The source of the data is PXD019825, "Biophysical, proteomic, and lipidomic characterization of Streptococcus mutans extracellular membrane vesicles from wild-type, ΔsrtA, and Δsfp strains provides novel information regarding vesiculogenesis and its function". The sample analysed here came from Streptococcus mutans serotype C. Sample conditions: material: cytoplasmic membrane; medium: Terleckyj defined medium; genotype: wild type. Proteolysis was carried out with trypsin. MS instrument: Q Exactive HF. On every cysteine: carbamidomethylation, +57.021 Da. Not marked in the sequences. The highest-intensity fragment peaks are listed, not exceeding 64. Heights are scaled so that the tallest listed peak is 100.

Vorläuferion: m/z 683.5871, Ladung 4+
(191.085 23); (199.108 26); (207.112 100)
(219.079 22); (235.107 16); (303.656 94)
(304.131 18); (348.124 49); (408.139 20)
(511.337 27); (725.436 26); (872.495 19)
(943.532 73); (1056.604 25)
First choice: SFSMEIPESFYDELIAFVDHKVK - 0.90
Elemental formula: C127H187N27O38S
Explained intensity: 78%
Cleavages seen: 6 of 22
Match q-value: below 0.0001
From protein: YlxR family protein (IGS65_005770, A0AAX1K062)
Location: 69-91
Taxon: Streptococcus mutans
Measured neutral mass: 2730.319 Da
What each peak is:
mz,ion
191.085,internal SM-CO
207.112,a2
219.079,internal SM
235.107,b2
304.131,b3-H2O
348.124,internal SME
408.139,internal YDE
511.337,y4
725.436,y6
872.495,y7
943.532,y8
1056.604,y9